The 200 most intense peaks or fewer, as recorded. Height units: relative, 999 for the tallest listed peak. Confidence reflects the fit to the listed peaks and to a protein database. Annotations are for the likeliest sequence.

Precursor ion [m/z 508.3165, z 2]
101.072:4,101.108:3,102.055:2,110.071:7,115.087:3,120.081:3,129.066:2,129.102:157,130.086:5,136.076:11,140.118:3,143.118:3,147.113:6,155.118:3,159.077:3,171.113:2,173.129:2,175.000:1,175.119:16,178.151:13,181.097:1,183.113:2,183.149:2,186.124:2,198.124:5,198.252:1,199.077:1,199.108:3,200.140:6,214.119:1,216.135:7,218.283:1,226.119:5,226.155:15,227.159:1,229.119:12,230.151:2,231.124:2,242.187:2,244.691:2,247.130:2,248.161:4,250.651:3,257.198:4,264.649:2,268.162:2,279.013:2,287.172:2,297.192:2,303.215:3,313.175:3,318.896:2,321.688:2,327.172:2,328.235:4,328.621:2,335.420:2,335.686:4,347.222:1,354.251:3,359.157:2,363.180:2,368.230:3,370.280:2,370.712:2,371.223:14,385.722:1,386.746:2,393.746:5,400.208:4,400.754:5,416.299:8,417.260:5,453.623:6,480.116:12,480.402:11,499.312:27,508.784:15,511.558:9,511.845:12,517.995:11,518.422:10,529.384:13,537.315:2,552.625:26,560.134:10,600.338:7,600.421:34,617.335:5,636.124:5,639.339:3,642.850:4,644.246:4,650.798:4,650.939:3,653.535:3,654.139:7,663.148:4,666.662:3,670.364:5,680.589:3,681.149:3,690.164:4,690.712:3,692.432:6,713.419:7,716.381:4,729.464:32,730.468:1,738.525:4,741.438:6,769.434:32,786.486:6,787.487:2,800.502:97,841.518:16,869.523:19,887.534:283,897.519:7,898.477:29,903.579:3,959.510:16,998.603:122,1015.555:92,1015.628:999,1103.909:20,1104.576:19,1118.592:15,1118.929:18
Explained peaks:
175.119,y1
303.215,y2
416.299,y3
529.384,y4
600.421,y5
729.464,y6
800.502,y7
400.754,y7^2
887.534,y8
216.135,b2
287.172,b3
600.338,b6
713.419,b7
841.518,b8
869.523,y8-H2O
198.124,b2-H2O
199.108,b2-NH3
101.108,a1
499.312,p-H2O^2
1015.628,p
359.157,internal SAEA
102.055,imm. E
730.468,y6 M+1
Peptide call: KSAEAILKR, 99%
Modifications: none
Formula: C44H82N14O13
Matched intensity: 62%
Backbone bonds with an ion: 8 of 8
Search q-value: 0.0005
Source protein: Rabankyrin-5 (ANKFY1, Q9P2R3)
Residues: 851-859
Taxon: Homo sapiens

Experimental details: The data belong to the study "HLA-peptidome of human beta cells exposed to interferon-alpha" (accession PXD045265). Sample organism: Homo sapiens. Conditions of this sample: strain: ECN90 beta-cell line; material: pancreatic beta cells; treatment: interferon-alpha; fraction: even HPLC fractions pool. No digest: the peptides were measured without adding a protease. Acquired on Q Exactive HF.